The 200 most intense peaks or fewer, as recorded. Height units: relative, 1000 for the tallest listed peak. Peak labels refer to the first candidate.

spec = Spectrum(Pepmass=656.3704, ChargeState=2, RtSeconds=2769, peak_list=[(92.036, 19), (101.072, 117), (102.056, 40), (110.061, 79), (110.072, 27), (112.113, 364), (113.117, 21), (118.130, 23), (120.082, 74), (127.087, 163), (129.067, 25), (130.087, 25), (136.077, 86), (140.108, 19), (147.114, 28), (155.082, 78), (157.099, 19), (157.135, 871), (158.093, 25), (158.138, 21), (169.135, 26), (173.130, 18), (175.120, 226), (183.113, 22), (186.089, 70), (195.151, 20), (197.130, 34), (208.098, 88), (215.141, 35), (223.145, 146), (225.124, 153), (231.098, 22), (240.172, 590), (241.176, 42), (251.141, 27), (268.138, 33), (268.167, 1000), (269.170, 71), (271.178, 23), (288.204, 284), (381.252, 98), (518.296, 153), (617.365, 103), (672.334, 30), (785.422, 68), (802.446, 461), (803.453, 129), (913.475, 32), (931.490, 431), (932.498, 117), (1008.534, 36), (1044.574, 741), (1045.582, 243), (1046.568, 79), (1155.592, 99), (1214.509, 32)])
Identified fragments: immonium Q = 101.072 | immonium E = 102.056 | a1 = 112.113 | a1 M+1 = 113.117 | b1 = 140.108 | y1-NH3 = 158.093 | y1 = 175.120 | int(GQ) = 186.089 | int(TE) = 231.098 | a2 = 240.172 | a2 M+1 = 241.176 | b2-NH3 = 251.141 | b2 = 268.167 | b2 M+1 = 269.170 | y2-NH3 = 271.178 | y2 = 288.204 | b3 = 381.252 | y4 = 518.296 | y5 = 617.365 | y7-NH3 = 785.422 | y7 = 802.446 | y7 M+1 = 803.453 | y8-H2O = 913.475 | y8 = 931.490 | y8 M+1 = 932.498 | y9 = 1044.574 | y9 M+1 = 1045.582
Peptide matches:
1. [Delta:H(2)C(2)]-LQLEGQVTELR | 85%
Mods: an acetaldehyde adduct on the N-terminus; Calculated monoisotopic mass: 1310.7194 Da; Precursor error: +5.2 ppm; Share of listed intensity explained: 70%; Protein: Calcium-binding and coiled-coil domain-containing protein 1 (CALCOCO1, Q9P1Z2); Position in protein: 168-178; Protein's organism: Homo sapiens; Order taken from the database: G5-Q6, T8-E9

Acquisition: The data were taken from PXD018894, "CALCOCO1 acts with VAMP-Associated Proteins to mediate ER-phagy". Sample from Homo sapiens. The sample: strain: Flp-In T-REx HEK293; material: cell lysate; genotype: stable expression of EGFP-CALCOCO1; treatment: bait: EGFP-CALCOCO1; extract: GFP immunoprecipitate. Protease used: trypsin. MS2 spectra: HCD, acquired on Q Exactive.